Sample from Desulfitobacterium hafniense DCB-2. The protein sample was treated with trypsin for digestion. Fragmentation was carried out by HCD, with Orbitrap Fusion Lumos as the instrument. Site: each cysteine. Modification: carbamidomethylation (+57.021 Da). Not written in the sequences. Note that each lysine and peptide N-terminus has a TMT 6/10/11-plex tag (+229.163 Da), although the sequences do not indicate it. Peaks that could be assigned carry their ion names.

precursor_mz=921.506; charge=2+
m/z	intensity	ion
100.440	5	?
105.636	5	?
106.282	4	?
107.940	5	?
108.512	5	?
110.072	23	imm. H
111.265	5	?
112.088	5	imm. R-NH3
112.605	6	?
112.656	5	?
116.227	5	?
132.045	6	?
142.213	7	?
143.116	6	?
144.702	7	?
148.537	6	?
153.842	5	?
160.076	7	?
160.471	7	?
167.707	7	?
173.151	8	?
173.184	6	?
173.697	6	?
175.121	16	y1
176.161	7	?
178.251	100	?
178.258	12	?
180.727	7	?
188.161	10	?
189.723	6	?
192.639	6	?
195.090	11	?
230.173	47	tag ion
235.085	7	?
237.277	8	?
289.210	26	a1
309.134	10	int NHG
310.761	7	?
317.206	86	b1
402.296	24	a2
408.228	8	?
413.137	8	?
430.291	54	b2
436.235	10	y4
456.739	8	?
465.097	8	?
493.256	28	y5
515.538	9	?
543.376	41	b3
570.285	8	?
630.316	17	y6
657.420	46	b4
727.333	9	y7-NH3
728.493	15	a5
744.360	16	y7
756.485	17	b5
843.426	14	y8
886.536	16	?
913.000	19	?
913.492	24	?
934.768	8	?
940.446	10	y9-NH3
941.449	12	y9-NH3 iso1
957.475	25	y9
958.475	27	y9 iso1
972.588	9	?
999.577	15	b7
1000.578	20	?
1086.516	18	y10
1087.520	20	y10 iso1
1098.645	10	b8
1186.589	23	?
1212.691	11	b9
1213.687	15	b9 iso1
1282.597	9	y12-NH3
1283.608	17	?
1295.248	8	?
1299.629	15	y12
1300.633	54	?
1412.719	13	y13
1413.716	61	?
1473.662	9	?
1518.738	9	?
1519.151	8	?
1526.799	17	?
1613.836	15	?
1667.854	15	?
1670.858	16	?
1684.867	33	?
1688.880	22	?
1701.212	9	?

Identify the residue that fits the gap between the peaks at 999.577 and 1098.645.
Gap of 99.068 observed, consistent with residue mass 99.068 for valine (V).

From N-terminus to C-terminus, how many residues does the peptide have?
The peptide is 15 residues long.

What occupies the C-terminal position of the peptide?
That is arginine (R).

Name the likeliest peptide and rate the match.
1. SILNVENVNHGFGGR (very high, 99%)

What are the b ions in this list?
b1, b2, b3, b4, b5, b7, b8 and b9.